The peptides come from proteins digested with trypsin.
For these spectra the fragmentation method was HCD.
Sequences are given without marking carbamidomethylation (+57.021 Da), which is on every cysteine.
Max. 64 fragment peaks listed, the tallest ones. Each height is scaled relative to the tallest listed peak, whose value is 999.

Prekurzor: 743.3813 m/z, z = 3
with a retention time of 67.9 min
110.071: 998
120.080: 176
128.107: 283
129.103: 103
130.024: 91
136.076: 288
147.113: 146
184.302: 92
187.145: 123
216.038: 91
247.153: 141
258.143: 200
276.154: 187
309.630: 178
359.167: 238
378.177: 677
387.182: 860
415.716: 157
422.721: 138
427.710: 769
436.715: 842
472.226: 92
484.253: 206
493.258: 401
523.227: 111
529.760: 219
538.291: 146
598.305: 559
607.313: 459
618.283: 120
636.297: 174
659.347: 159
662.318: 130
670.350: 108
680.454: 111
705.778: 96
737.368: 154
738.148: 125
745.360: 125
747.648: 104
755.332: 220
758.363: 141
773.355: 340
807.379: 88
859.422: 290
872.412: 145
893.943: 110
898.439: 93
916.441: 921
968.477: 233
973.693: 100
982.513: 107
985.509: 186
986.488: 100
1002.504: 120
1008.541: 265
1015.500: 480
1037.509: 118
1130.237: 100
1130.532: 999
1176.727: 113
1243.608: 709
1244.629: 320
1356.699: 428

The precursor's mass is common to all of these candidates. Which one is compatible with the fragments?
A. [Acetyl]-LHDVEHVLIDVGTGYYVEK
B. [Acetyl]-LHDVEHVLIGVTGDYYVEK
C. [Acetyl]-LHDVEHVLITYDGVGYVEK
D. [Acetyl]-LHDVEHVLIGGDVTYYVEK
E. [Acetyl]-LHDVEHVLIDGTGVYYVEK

A. Matching the b and y ions to the spectrum gives 19 for A, 14 for B, 14 for C, 14 for D and 16 for E.

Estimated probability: 99%
Identified fragments: 147.113 (y1), 276.154 (y2), 538.291 (y4), 758.363 (y6), 859.422 (y7), 916.441 (y8), 1015.500 (y9), 1130.532 (y10), 1243.608 (y11), 1356.699 (y12), 968.477 (y17(2+)), 636.297 (b5), 773.355 (b6), 387.182 (b6(2+)), 872.412 (b7), 436.715 (b7(2+)), 985.509 (b8), 493.258 (b8(2+)), 607.313 (b10(2+)), 129.103 (y1-18), 258.143 (y2-18), 898.439 (y8-18), 670.350 (y12-17(2+)), 618.283 (b5-18), 755.332 (b6-18), 378.177 (b6-18(2+)), 427.710 (b7-18(2+)), 484.253 (b8-18(2+)), 598.305 (b10-18(2+)), 128.107 (a1), 745.360 (a6), 737.368 (parent-18(3+)), 110.071 (H immonium), 136.076 (Y immonium)